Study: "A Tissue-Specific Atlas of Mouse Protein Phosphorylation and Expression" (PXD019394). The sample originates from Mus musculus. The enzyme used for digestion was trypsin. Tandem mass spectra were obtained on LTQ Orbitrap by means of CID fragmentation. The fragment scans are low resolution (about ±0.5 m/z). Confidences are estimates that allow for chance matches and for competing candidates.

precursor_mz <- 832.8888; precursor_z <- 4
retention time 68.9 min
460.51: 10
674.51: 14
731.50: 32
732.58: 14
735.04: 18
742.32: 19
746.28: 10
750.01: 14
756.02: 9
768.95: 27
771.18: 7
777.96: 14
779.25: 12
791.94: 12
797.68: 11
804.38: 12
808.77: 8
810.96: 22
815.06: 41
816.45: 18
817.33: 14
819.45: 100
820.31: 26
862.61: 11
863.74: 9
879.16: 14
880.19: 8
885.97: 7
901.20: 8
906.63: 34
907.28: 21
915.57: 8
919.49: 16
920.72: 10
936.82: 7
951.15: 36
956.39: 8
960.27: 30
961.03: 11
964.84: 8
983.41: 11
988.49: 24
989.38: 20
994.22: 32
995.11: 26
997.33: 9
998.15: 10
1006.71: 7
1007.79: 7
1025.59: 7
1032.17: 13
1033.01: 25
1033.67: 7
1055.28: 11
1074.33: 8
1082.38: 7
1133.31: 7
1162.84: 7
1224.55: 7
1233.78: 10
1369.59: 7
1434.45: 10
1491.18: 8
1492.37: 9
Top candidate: ESESC(cam)DC(cam)LQGFQLTHSLGGGTGSGMGTLLISK picked at isotope +1, 90%
Modified residues: carbamidomethylation on C5 and carbamidomethylation on C7
Formula: C137H223N39O51S3
Theoretical neutral mass: 3326.5217 Da
Share of listed intensity explained: 23%
Cleavages seen: 9 of 31
Precursor neutral mass: 3327.526 Da (M+1 peak)
Order not fixed by the main ion series: E1-L17, G19-T21, T27-L29, I30-K32
Annotated peaks: 460.51 y4 or y9++, 674.51 y6, 731.50 y7, 732.58 y7 isotope, 815.06 y25-H2O+++, 862.61 y8, 906.63 y27-H2O+++, 919.49 y9, 997.33 b17++, 1006.71 y10, 1025.59 b18++, 1133.31 b21++, 1224.55 b24-H2O++, 1233.78 b24++, 1491.18 b29++